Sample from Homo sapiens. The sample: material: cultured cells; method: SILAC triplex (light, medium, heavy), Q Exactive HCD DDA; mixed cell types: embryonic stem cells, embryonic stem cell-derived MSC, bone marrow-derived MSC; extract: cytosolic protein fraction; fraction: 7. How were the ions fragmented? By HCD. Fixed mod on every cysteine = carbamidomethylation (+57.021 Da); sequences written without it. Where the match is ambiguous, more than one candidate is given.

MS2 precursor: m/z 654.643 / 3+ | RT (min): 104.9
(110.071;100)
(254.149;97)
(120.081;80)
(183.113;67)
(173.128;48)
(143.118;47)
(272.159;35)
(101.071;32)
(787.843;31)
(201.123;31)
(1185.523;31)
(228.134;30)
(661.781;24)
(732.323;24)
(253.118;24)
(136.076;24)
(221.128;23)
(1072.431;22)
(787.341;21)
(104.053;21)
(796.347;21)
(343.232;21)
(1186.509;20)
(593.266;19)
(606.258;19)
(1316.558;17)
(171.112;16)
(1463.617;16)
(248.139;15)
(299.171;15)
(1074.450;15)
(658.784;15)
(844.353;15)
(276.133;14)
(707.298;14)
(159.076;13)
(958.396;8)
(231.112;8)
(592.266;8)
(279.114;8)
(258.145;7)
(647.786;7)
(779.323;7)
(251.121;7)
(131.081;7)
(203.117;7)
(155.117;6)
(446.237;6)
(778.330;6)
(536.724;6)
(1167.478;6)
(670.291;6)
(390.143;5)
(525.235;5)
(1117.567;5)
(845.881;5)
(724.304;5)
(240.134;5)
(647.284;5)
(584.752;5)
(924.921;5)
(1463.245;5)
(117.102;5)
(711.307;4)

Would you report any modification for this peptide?
No, nothing to report.

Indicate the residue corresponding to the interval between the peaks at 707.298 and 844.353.
Observed 137.055, residue mass 137.059, matched to histidine (H).

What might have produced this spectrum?
LSAVQFMLNNHTSEHFS
Probability: 0.99

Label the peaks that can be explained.
  253.118 y2
  606.258 y5
  707.298 y6
  844.353 y7
  958.396 y8
  1072.431 y9
  536.724 y9^2
  1185.523 y10
  593.266 y10^2
  1316.558 y11
  658.784 y11^2
  1463.617 y12
  732.323 y12^2
  796.347 y13^2
  845.881 y14^2
  924.921 y16^2
  201.123 b2
  272.159 b3
  584.752 y10-NH3^2
  787.341 y13-H2O^2
  787.843 y13-NH3^2
  183.113 b2-H2O
  254.149 b3-H2O
  173.128 a2
  131.081 internal SA-CO
  143.118 internal AV-CO
  159.076 internal SA
  171.112 internal AV
  228.134 internal VQ
  240.134 internal SAV-H2O
  248.139 internal QF-CO
  251.121 internal FM-CO
  258.145 internal SAV
  276.133 internal QF
  279.114 internal FM
  299.171 internal AVQ
  446.237 internal AVQF
  101.071 immonium Q
  104.053 immonium M
  110.071 immonium H
  120.081 immonium F

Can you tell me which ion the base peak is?
The identity of the m/z 110.071 peak is immonium H: the immonium ion of histidine.

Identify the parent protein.
Exportin-7 (XPO7, Q9UIA9), residues 633 to 649.

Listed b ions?
b2 and b3.